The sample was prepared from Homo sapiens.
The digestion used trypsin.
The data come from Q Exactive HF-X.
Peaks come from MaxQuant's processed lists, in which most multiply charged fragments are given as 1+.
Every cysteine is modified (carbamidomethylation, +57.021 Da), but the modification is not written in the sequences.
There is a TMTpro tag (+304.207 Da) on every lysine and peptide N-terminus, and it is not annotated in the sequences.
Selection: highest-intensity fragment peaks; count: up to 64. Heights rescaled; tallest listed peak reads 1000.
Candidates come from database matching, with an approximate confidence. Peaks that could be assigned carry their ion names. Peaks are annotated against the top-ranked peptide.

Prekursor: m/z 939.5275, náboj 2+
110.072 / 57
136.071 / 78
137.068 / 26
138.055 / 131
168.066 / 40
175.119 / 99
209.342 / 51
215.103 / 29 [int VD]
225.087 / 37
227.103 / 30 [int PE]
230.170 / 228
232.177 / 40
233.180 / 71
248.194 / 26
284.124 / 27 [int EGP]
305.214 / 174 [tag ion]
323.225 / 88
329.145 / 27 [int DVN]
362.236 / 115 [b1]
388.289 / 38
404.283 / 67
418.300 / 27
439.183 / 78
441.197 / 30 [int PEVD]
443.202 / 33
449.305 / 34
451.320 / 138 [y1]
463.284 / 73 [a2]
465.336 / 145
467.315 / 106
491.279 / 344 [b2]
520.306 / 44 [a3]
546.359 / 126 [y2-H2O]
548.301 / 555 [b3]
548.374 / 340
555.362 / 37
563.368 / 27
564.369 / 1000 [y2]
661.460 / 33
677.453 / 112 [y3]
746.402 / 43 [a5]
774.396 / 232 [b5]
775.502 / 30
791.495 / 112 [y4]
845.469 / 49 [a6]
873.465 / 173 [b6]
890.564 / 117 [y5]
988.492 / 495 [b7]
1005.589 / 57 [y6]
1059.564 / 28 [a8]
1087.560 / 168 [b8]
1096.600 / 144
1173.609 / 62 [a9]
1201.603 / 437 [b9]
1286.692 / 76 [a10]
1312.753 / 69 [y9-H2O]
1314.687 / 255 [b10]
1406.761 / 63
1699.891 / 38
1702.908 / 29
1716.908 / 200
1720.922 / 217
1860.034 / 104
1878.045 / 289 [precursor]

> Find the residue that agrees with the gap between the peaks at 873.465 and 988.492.
The separation is 115.027, consistent with aspartate (D) at residue mass 115.027.

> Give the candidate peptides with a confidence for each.
- GEGPEVDVNLP[Oxidation]K	0.90

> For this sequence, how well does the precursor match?
The calculated m/z is 939.5268, so the error is +0.7 ppm.

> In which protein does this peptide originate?
Neuroblast differentiation-associated protein AHNAK (AHNAK, Q09666), residues 1141 to 1152.

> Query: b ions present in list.
b1, b2, b3, b5, b6, b7, b8, b9 and b10.